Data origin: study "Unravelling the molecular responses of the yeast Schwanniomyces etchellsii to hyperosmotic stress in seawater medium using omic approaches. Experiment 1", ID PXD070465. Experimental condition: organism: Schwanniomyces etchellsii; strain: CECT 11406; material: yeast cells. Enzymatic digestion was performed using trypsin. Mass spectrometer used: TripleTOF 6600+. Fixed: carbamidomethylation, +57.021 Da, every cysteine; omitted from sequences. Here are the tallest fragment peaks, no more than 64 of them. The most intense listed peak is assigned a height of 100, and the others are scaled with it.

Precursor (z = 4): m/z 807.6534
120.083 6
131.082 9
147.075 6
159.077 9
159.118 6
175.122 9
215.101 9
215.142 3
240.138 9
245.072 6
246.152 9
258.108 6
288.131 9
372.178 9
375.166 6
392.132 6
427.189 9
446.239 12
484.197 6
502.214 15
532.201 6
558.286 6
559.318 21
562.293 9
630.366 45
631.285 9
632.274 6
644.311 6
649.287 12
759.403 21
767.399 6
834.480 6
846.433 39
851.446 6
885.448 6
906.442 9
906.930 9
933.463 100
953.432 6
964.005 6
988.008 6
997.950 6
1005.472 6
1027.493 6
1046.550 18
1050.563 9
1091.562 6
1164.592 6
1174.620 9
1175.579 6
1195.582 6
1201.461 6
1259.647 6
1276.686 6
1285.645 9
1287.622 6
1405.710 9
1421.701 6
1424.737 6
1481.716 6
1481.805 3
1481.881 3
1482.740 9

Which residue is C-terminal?
Arginine, symbol R.

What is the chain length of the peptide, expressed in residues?
The peptide is 29 residues long.

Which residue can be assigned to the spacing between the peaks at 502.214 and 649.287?
Difference 147.073, in line with phenylalanine (F) (residue mass 147.068).

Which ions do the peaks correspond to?
175.122: y1 +R | 246.152: y2 +A | 446.239: y4 +EA | 559.318: y5 +L | 630.366: y6 +A | 759.403: y7 +E | 846.433: y8 +S | 933.463: y9 +S | 1046.550: y10 +L | 1174.620: y11 +Q | 159.077: b2 +AS | 502.214: b5 +VDE | 649.287: b6 +F | 1481.716: b13 | 906.442: b16 2+ +SNE | 1027.493: b18 2+ +LE | 1285.645: y12-H2O | 240.138: b3-H2O | 484.197: b5-H2O | 1482.740: b27-H2O 2+ | 131.082: a2 | 215.101: int. VD | 258.108: int. EQ | 372.178: int. ELE | 120.083: F immonium

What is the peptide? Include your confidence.
ASVDEFPLCIHLVSNELEQLSSEALEAAR
Conf.: 99%